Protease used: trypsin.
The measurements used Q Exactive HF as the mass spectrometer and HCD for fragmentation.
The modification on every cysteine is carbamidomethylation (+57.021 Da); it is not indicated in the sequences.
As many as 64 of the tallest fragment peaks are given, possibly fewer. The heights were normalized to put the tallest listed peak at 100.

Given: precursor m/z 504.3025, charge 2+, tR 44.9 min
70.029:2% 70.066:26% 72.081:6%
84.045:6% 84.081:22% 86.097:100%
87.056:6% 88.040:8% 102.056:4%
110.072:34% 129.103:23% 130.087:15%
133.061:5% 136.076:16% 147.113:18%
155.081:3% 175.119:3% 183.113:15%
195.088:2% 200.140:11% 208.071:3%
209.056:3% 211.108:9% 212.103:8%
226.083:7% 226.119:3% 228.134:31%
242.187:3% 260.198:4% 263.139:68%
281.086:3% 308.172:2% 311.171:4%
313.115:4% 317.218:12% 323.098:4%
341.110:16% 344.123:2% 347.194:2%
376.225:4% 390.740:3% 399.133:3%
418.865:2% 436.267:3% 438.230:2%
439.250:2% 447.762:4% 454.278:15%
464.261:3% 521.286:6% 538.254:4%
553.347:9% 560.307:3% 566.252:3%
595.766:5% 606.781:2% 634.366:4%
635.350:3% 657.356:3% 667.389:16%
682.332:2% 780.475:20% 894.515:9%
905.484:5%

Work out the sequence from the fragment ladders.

Charge 2+ and m/z 504.3025 put the neutral mass of the precursor at 1006.590 Da.

y ladder, read from the C-terminal end, beginning with water plus a proton (19.018):
y1 147.113: +128.095 = K
y2 260.198: +113.085 = L/I
y3 317.218: +57.020 = G
y4 454.278: +137.060 = H
y5 553.347: +99.069 = V
y6 667.389: +114.042 = N
y7 780.475: +113.086 = L/I
y8 894.515: +114.040 = N
Step from the last y ion to MH+: 113.08 = L/I

The peptide matched here is LNLNVHGLK; its mass is calculated as 1006.592 Da. The mass differences alone cannot distinguish L from I.

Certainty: confident
Assignments:
| m/z | ion |
|---|---|
| 72.08 | imm. V |
| 84.08 | imm. K-NH3 |
| 86.10 | imm. L/I |
| 87.06 | imm. N |
| 110.07 | imm. H |
| 129.10 | y1-H2O |
| 130.09 | y1-NH3 |
| 147.11 | y1 |
| 195.09 | int(HG) |
| 200.14 | a2 |
| 211.11 | b2-NH3 |
| 228.13 | b2 |
| 242.19 | y2-H2O |
| 260.20 | y2 |
| 308.17 | int(HGL) |
| 317.22 | y3 |
| 390.74 | y7^2 |
| 436.27 | y4-H2O |
| 439.25 | y8-NH3^2 |
| 447.76 | y8^2 |
| 454.28 | y4 |
| 464.26 | int(LNVH) |
| 553.35 | y5 |
| 667.39 | y6 |
| 780.48 | y7 |
| 894.52 | y8 |